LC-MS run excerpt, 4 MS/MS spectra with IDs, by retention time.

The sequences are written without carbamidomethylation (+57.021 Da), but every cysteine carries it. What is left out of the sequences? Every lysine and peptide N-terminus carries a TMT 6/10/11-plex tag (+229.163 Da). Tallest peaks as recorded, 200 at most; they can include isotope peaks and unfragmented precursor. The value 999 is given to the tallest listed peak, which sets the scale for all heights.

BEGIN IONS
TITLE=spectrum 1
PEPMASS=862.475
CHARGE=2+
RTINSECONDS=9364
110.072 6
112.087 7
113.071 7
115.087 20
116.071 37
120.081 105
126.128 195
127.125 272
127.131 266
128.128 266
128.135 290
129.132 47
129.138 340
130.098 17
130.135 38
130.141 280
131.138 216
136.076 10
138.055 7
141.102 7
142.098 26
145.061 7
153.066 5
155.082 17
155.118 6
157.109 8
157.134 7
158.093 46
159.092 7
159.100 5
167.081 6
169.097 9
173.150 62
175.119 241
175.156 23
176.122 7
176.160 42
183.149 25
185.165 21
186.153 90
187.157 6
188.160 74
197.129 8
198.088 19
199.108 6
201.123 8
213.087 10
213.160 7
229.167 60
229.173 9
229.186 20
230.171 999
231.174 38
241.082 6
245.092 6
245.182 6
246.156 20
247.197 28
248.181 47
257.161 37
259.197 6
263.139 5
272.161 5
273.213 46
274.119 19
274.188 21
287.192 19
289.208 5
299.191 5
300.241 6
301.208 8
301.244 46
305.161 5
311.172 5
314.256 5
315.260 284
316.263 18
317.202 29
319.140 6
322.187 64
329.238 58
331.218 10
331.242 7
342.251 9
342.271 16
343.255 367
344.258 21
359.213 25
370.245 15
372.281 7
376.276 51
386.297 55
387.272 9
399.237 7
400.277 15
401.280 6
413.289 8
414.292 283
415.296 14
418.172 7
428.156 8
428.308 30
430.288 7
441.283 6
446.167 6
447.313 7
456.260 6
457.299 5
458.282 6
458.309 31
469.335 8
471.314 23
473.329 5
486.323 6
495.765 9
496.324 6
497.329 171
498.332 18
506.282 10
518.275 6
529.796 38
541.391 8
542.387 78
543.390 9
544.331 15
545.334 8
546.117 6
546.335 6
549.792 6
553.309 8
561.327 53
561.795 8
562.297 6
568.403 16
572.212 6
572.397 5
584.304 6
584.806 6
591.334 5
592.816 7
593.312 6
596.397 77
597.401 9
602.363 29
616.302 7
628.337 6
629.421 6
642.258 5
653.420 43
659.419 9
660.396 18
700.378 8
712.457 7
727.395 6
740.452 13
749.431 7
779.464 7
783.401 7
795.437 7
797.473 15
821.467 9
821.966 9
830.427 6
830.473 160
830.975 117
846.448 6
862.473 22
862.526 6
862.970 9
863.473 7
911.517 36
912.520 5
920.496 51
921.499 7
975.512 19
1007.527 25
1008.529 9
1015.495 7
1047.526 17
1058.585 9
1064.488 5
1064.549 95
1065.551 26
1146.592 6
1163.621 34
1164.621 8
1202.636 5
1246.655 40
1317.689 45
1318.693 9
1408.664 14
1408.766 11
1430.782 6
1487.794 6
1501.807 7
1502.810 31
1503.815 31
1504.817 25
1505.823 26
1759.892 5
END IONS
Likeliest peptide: LAM[Oxidation]VGSGNFGSALVR
P(correct): 0.99
Assignments: R-NH3 immonium at 112.087, F immonium at 120.081, tag reporter at 126.128, tag reporter at 127.125, tag reporter at 127.131, tag reporter at 128.128, tag reporter at 128.135, tag reporter at 129.132, tag reporter at 129.138, tag reporter at 130.135, tag reporter at 130.141, tag reporter at 131.138, y1-H2O at 157.109, y1-NH3 at 158.093, y1 at 175.119, y1 M+1 at 176.122, whole tag at 230.171, whole tag M+1 at 231.174, y2-NH3 at 257.161, int(SAL) at 272.161, y2 at 274.188, a1 at 315.260, a1 M+1 at 316.263, int(GNF) at 319.140, b1 at 343.255, b1 M+1 at 344.258, y3-NH3 at 370.245, a2 at 386.297, y3 at 387.272, b2 at 414.292, b2 M+1 at 415.296, y4-NH3 at 441.283, y4 at 458.309, b3-CH4SO at 497.329, b3-CH4SO M+1 at 498.332, b3 at 561.327, b4-CH4SO at 596.397, b4-CH4SO M+1 at 597.401, y6 at 602.363, b5-CH4SO at 653.420, b4 at 660.396, b6-CH4SO at 740.452, y7 at 749.431, b7-CH4SO at 797.473, prec-CH4SO²⁺ at 830.473, prec-CH4SO²⁺ M+1 at 830.975, y8-NH3 at 846.448, prec²⁺ at 862.473, prec²⁺ M+1 at 862.970, prec²⁺ M+2 at 863.473, b8-CH4SO at 911.517, b8-CH4SO M+1 at 912.520, y9 at 920.496, y9 M+1 at 921.499, b8 at 975.512, y10 at 1007.527, y10 M+1 at 1008.529, y11-NH3 at 1047.526, b9-CH4SO at 1058.585, y11 at 1064.549, y11 M+1 at 1065.551, y12-NH3 at 1146.592, y12 at 1163.621, y12 M+1 at 1164.621, b11-CH4SO at 1202.636, y13-CH4SO at 1246.655, y14-CH4SO at 1317.689, y14-CH4SO M+1 at 1318.693

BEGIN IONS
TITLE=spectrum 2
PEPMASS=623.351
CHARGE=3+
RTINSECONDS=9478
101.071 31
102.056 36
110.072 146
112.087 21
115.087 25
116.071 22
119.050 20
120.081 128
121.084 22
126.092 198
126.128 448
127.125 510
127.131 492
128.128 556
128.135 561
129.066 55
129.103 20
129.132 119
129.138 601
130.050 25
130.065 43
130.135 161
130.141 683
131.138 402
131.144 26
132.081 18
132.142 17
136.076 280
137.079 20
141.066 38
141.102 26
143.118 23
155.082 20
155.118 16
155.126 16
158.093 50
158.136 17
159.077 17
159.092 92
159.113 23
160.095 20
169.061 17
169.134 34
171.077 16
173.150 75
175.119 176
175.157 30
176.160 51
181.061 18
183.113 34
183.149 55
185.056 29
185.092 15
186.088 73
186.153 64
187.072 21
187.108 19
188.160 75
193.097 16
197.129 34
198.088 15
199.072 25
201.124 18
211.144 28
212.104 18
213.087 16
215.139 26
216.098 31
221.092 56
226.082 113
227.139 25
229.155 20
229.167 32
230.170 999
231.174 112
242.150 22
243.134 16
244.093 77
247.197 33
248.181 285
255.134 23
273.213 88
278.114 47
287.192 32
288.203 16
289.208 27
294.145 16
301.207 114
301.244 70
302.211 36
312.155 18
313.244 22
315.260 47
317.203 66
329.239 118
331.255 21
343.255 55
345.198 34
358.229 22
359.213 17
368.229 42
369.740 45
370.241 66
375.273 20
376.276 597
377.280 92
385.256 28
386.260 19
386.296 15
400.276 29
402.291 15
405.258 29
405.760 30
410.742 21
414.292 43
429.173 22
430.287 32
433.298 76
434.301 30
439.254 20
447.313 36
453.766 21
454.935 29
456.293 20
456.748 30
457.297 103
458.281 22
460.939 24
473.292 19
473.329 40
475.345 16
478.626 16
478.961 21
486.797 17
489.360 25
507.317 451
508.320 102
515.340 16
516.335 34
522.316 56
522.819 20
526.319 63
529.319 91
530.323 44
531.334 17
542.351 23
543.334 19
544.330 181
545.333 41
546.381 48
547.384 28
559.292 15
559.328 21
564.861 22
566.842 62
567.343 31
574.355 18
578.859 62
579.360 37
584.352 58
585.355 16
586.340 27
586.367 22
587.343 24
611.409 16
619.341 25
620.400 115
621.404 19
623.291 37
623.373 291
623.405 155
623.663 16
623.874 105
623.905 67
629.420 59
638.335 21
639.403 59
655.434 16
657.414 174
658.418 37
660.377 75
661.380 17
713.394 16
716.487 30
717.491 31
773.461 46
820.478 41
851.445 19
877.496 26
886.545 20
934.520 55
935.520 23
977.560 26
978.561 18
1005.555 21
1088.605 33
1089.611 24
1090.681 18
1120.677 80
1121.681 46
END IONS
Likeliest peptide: VQSIYGGANEIMK
P(correct): 0.99
Assignments: Q immonium at 101.071, E immonium at 102.056, tag reporter at 126.128, tag reporter at 127.125, tag reporter at 127.131, tag reporter at 128.128, tag reporter at 128.135, tag reporter at 129.132, tag reporter at 129.138, tag reporter at 130.135, tag reporter at 130.141, tag reporter at 131.138, tag reporter at 131.144, tag reporter M+1 at 132.142, Y immonium at 136.076, Y immonium M+1 at 137.079, int(GGA) at 186.088, whole tag at 230.170, whole tag M+1 at 231.174, int(YGG) at 278.114, a1 at 301.244, b1 at 329.239, y1 at 376.276, y1 M+1 at 377.280, b2 at 457.297, y2 at 507.317, y2 M+1 at 508.320, a3 at 516.335, b3-H2O at 526.319, b3 at 544.330, b3 M+1 at 545.333, y3 at 620.400, y3 M+1 at 621.404, a4 at 629.420, b4-H2O at 639.403, b4 at 657.414, b4 M+1 at 658.418, b5 at 820.478, b6 at 877.496, b7 at 934.520, b7 M+1 at 935.520, a8 at 977.560, a8 M+1 at 978.561, b8 at 1005.555

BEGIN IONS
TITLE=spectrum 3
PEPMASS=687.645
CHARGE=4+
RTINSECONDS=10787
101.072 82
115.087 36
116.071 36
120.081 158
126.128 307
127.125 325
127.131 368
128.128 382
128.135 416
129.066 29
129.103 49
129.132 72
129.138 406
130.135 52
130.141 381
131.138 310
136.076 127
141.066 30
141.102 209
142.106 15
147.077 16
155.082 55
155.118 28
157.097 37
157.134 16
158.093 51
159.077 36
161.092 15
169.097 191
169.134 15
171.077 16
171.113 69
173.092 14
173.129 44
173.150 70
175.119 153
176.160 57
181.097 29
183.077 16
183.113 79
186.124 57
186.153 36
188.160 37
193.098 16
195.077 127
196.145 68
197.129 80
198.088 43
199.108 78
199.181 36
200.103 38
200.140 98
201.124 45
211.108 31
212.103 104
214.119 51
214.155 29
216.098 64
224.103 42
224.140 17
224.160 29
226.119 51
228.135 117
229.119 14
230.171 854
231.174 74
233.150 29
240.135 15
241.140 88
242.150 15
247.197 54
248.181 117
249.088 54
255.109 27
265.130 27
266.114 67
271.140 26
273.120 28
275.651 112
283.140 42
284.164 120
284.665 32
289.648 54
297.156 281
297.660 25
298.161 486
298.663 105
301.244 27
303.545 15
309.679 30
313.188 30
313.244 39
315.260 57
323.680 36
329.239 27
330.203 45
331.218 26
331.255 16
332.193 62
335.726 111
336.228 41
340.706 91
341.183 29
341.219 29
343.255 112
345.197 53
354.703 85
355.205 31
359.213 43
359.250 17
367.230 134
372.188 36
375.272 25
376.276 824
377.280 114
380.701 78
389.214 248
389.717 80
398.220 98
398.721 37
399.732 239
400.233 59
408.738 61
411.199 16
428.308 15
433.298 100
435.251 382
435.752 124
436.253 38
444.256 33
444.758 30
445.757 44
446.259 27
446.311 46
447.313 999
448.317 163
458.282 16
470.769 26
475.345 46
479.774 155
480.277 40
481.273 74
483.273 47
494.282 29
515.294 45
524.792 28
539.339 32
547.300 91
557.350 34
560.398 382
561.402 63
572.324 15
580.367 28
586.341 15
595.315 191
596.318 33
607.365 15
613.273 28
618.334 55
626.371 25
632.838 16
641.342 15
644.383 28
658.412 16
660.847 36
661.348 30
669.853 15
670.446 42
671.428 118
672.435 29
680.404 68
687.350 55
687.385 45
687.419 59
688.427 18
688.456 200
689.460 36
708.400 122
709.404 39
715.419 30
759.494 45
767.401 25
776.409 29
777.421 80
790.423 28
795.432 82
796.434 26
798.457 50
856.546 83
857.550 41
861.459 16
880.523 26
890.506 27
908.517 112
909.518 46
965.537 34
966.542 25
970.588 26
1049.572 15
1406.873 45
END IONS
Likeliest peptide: HNNISLGTNTGVNLLNPAQLAK
P(correct): 0.99
Assignments: Q immonium at 101.072, tag reporter at 126.128, tag reporter at 127.125, tag reporter at 127.131, tag reporter at 128.128, tag reporter at 128.135, tag reporter at 129.132, tag reporter at 129.138, tag reporter at 130.135, tag reporter at 130.141, tag reporter at 131.138, y2²⁺ at 224.160, whole tag at 230.171, whole tag M+1 at 231.174, b2²⁺ at 241.140, int(GTN-H2O) at 255.109, int(GVN) at 271.140, int(GTN) at 273.120, int(NPA) at 283.140, b3-NH3²⁺ at 289.648, int(PAQ) at 297.156, b3²⁺ at 298.161, b3²⁺ M+1 at 298.663, int(AQL) at 313.188, int(NLL) at 341.219, b4²⁺ at 354.703, b4²⁺ M+1 at 355.205, y1-NH3 at 359.250, b1 at 367.230, int(NTGV) at 372.188, y1 at 376.276, y1 M+1 at 377.280, b5-H2O²⁺ at 389.214, b5-H2O²⁺ M+1 at 389.717, b5²⁺ at 398.220, b5²⁺ M+1 at 398.721, int(NPAQ) at 411.199, b6-H2O²⁺ at 445.757, b6-H2O²⁺ M+1 at 446.259, y2 at 447.313, y2 M+1 at 448.317, b2 at 481.273, b7²⁺ at 483.273, b8-H2O²⁺ at 524.792, y3 at 560.398, y3 M+1 at 561.402, b3 at 595.315, b3 M+1 at 596.318, b10²⁺ at 641.342, b11-H2O²⁺ at 660.847, b11-H2O²⁺ M+1 at 661.348, b11²⁺ at 669.853, y4-H2O at 670.446, y4-NH3 at 671.428, y4-NH3 M+1 at 672.435, a4 at 680.404, b4 at 708.400, b4 M+1 at 709.404, y5 at 759.494, b13-H2O²⁺ at 767.401, b13²⁺ at 776.409, b5-H2O at 777.421, b5 at 795.432, b5 M+1 at 796.434, y6 at 856.546, y6 M+1 at 857.550, a6 at 880.523, b6-H2O at 890.506, b6 at 908.517, b6 M+1 at 909.518, b7 at 965.537, b7 M+1 at 966.542, y7 at 970.588

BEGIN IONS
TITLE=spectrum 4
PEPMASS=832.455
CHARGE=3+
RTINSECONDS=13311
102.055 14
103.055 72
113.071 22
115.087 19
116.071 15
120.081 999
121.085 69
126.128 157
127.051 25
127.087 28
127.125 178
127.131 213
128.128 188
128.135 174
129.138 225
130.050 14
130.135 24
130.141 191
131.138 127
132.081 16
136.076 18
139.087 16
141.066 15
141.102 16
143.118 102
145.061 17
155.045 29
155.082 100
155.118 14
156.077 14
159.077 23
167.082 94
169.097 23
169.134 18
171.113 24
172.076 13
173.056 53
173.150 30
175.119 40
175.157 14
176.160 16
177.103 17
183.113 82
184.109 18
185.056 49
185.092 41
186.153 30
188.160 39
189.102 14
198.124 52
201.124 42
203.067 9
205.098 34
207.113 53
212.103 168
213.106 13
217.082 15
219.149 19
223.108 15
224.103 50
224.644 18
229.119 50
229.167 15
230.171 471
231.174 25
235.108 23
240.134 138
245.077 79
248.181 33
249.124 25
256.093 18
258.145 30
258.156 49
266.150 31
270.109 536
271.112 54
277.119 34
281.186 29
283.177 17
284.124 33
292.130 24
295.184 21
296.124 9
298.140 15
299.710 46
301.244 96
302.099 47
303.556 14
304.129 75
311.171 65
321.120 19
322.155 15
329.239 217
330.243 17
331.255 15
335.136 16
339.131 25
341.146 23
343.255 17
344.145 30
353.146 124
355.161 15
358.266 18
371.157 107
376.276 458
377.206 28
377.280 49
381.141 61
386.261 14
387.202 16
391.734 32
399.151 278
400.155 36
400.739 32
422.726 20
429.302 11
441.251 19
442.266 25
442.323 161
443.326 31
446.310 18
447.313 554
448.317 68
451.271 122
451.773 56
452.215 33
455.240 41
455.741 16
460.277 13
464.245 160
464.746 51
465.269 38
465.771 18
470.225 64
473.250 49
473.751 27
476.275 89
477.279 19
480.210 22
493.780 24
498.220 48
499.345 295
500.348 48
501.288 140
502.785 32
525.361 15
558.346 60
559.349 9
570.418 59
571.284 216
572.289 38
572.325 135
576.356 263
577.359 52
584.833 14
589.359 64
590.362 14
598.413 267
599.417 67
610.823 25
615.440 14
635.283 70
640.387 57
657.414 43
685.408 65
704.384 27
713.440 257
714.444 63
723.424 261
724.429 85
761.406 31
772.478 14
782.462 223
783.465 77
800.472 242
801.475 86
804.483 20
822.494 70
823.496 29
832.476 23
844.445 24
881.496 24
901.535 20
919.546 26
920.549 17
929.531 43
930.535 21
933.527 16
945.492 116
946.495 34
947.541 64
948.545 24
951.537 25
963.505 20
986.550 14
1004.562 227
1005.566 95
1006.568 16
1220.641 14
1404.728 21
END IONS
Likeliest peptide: VLGVDSFGLSAPGDEVFEAK
P(correct): 0.99
Assignments: E immonium at 102.055, F immonium at 120.081, F immonium M+1 at 121.085, tag reporter at 126.128, int(PG-CO) at 127.087, tag reporter at 127.125, tag reporter at 127.131, tag reporter at 128.128, tag reporter at 128.135, tag reporter at 129.138, tag reporter at 130.135, tag reporter at 130.141, tag reporter at 131.138, int(SA-H2O) at 141.066, int(AP-CO) at 141.102, int(LG-CO) at 143.118, int(GD-CO) at 145.061, int(PG) at 155.082, int(SA) at 159.077, int(AP) at 169.097, int(LG) at 171.113, int(GD) at 173.056, int(FG-CO) at 177.103, int(LS-H2O) at 183.113, int(DS-H2O) at 185.056, int(LS) at 201.124, int(DS) at 203.067, int(FG) at 205.098, int(SF-CO) at 207.113, int(DE-CO) at 217.082, int(EV) at 229.119, whole tag at 230.171, whole tag M+1 at 231.174, int(SF) at 235.108, int(GLS-H2O) at 240.134, int(DE) at 245.077, int(FE-CO) at 249.124, int(GLS) at 258.145, int(PGD) at 270.109, int(PGD) M+1 at 271.112, int(FE) at 277.119, int(SFG) at 292.130, a1 at 301.244, int(GDE) at 302.099, b1 at 329.239, b1 M+1 at 330.243, int(APGD) at 341.146, int(DEV) at 344.145, y1-H2O at 358.266, y1 at 376.276, y1 M+1 at 377.280, int(PGDE) at 399.151, int(PGDE) M+1 at 400.155, y2-H2O at 429.302, b2 at 442.323, b2 M+1 at 443.326, y2 at 447.313, y2 M+1 at 448.317, y6²⁺ at 476.275, int(PGDEV) at 498.220, b3 at 499.345, b3 M+1 at 500.348, y3-H2O at 558.346, y3-H2O M+1 at 559.349, a4 at 570.418, y3 at 576.356, y3 M+1 at 577.359, b4 at 598.413, b4 M+1 at 599.417, y9²⁺ at 610.823, b5 at 713.440, b5 M+1 at 714.444, y4 at 723.424, y4 M+1 at 724.429, a6 at 772.478, b6-H2O at 782.462, b6-H2O M+1 at 783.465, b6 at 800.472, b6 M+1 at 801.475, y5-H2O at 804.483, y5 at 822.494, y5 M+1 at 823.496, a7 at 919.546, a7 M+1 at 920.549, b7-H2O at 929.531, b7-H2O M+1 at 930.535, y6-H2O at 933.527, b7 at 947.541, b7 M+1 at 948.545, y6 at 951.537, b8-H2O at 986.550, b8 at 1004.562, b8 M+1 at 1005.566, b8 M+2 at 1006.568, y9 at 1220.641

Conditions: The sample under study is from Emiliania huxleyi. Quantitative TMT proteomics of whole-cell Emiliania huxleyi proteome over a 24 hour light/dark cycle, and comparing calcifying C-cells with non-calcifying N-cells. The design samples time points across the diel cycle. The sample was digested using trypsin. Instrument: Q Exactive HF (fragmentation by HCD).